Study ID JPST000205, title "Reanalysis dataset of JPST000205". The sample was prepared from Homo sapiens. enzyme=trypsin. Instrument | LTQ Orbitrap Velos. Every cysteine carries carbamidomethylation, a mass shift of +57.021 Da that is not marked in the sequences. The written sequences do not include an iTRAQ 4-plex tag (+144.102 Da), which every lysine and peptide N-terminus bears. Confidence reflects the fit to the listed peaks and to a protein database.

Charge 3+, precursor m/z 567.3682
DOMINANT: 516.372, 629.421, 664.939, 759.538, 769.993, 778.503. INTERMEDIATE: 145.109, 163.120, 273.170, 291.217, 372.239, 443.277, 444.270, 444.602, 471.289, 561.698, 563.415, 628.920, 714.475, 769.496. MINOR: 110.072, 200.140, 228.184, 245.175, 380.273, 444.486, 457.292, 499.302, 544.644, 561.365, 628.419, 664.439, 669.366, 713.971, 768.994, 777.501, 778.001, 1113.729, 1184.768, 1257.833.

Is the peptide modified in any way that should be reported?
No, there is none to report.

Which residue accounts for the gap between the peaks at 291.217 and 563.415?
Difference 272.198, in line with lysine (K) with an iTRAQ 4-plex tag (residue mass 272.197).

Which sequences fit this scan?
QVAPEKPVKK (very strong, 99%)

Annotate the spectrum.
y7++ = 629.421, y4 = 759.538, y8++ = 664.939, y5++ = 516.372, b1 = 273.170, y9++ = 714.475, precursor-NH3+++ = 561.698, b3 = 443.277, b6++ = 471.289, cleaved tag = 145.109, y1 = 291.217, y2 = 563.415, b2 = 372.239, y4++ = 380.273, a1 = 245.175, y7 = 1257.833, internal-PEK = 499.302, precursor-H2O+++ = 561.365

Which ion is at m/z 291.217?
The peak at m/z 291.217 is assigned to y1, which represents the last residue (K), charge 1+.

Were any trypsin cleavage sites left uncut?
1 skipped, after K9.

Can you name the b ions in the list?
b1, b2, b3 and b6.

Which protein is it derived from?
Activated RNA polymerase II transcriptional coactivator p15 (SUB1, P53999), residues 30 to 39.